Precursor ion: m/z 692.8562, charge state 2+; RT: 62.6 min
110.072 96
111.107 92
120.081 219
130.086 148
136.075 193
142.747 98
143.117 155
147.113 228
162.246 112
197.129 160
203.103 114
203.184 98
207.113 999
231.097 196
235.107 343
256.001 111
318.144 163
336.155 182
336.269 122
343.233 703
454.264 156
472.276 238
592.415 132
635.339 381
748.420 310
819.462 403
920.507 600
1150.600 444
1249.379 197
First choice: SFTETALYEPVK [almost certain]
Theoretical neutral mass: 1383.6922 Da
Mass error: +4.1 ppm
Matched intensity: 84%
Cleavages seen: 9 of 11
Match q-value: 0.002
Organism: Apis mellifera
Precursor neutral mass: 1383.698 Da
Ions assigned: 147.113 y1 +K, 343.233 y3 +PV, 472.276 y4 +E, 635.339 y5 +Y, 748.420 y6 +L, 819.462 y7 +A, 920.507 y8 +T, 1150.600 y10 +TE, 235.107 b2 +SF, 336.155 b3 +T, 130.086 y1-NH3, 454.264 y4-H2O, 318.144 b3-H2O, 207.113 a2, 197.129 int PV, 203.103 int TE-CO, 231.097 int TE, 120.081 imm(F), 136.075 imm(Y)

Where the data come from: The analysed material came from Apis mellifera. Conditions of this sample: material: crude venom. Digestion of the proteins employed trypsin. Spectrometer: Q Exactive HF-X.